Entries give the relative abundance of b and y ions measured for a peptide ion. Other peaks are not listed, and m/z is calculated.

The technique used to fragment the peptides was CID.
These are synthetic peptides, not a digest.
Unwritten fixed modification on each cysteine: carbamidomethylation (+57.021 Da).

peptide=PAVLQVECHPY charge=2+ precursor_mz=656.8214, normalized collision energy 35
268.166=530 "b3"
279.134=450 "y2"
353.137=210 "y5++"
381.250=290 "b4"
416.193=100 "y3"
466.700=20 "y7++"
509.308=380 "b5"
517.758=140 "b9++"
523.242=50 "y8++"
566.284=50 "b10++"
572.776=80 "y9++"
576.224=410 "y4"
608.377=530 "b6"
705.266=780 "y5"
737.419=200 "b7"
804.334=1000 "y6"
897.450=150 "b8"
932.393=740 "y7"
1034.509=730 "b9"
1045.477=910 "y8"
1144.546=400 "y9"
1215.583=70 "y10"

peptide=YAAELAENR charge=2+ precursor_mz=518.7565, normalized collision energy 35
175.119=10 "y1"
235.108=440 "b2"
289.162=140 "y2"
301.666=10 "y5++"
306.145=180 "b3"
401.706=100 "y7++"
418.204=380 "y3"
435.187=300 "b4"
437.225=10 "y8++"
489.242=900 "y4"
548.271=320 "b5"
602.326=700 "y5"
619.309=190 "b6"
731.368=390 "y6"
748.351=80 "b7"
802.405=1000 "y7"
862.394=10 "b8"
873.442=80 "y8"

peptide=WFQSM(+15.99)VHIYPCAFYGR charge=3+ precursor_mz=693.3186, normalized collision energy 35
271.640=10 "y4++"
307.158=10 "y5++"
334.155=80 "b2"
395.204=20 "y3"
435.700=340 "y7++"
462.214=30 "b3"
466.708=20 "b7++"
517.232=60 "y8++"
523.250=20 "b8++"
542.272=70 "y4"
549.246=20 "b4"
573.774=10 "y9++"
604.781=130 "b9++"
613.309=60 "y5"
642.303=80 "y10++"
653.308=20 "b10++"
733.323=30 "b11++"
765.355=60 "y12++"
768.842=20 "b12++"
773.340=30 "y6"
795.349=20 "b6"
808.871=420 "y13++"
842.376=20 "b13++"
870.393=380 "y7"
872.900=1000 "y14++"
923.908=10 "b14++"
932.408=20 "b7"
946.435=320 "y15++"
1033.456=70 "y8"
1045.492=10 "b8"
1146.540=30 "y9"
1208.556=50 "b9"

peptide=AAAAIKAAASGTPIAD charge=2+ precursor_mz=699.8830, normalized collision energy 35
214.119=10 "b3"
285.156=50 "b4"
370.227=40 "b9++"
398.240=160 "b5"
415.219=660 "y4"
492.777=30 "b12++"
516.266=70 "y5"
526.335=90 "b6"
541.304=70 "b13++"
557.809=10 "y12++"
573.288=140 "y6"
593.327=30 "y13++"
597.372=370 "b7"
628.846=40 "y14++"
633.364=500 "b15++"
660.320=710 "y7"
664.364=20 "y15++"
668.409=470 "b8"
731.357=330 "y8"
739.446=870 "b9"
802.394=40 "y9"
826.478=250 "b10"
873.431=190 "y10"
883.500=100 "b11"
984.547=1000 "b12"
1001.526=100 "y11"
1114.610=30 "y12"
1194.684=80 "b14"

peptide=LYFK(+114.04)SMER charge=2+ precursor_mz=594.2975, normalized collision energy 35
175.119=20 "y1"
277.155=200 "b2"
304.162=60 "y2"
382.690=10 "y5++"
424.223=40 "b3"
435.202=90 "y3"
456.224=1000 "y6++"
522.234=470 "y4"
537.755=540 "y7++"
666.361=200 "b4"
753.393=30 "b5"
764.372=310 "y5"
884.433=40 "b6"
911.440=630 "y6"
1013.476=80 "b7"
1074.504=30 "y7"

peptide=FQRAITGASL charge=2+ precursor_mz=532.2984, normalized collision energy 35
219.134=400 "y2"
276.134=70 "b2"
290.171=30 "y3"
347.193=70 "y4"
387.716=20 "b7++"
423.235=190 "b8++"
432.235=80 "b3"
448.240=420 "y5"
458.764=40 "y9++"
466.751=910 "b9++"
503.272=50 "b4"
561.324=30 "y6"
616.357=660 "b5"
632.361=50 "y7"
717.404=360 "b6"
774.426=100 "b7"
788.462=160 "y8"
845.463=1000 "b8"
932.495=120 "b9"

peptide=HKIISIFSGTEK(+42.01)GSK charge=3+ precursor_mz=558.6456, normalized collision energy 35
231.140=10 "y4++"
234.145=40 "y2"
246.668=10 "b4++"
266.161=40 "b2"
290.184=30 "b5++"
291.166=160 "y3"
295.661=20 "y5++"
346.726=260 "b6++"
374.695=100 "y7++"
379.245=40 "b3"
418.211=290 "y8++"
420.261=440 "b7++"
461.272=210 "y4"
463.777=490 "b8++"
492.329=910 "b4"
542.811=160 "b10++"
548.288=50 "y10++"
579.361=90 "b5"
590.314=250 "y5"
591.804=50 "y11++"
607.332=130 "b11++"
648.346=20 "y12++"
691.362=370 "y6"
692.445=940 "b6"
704.888=20 "y13++"
720.896=120 "b13++"
748.384=930 "y7"
764.412=260 "b14++"
768.935=40 "y14++"
835.416=1000 "y8"
839.514=310 "b7"
926.546=100 "b8"
982.484=300 "y9"
983.567=90 "b9"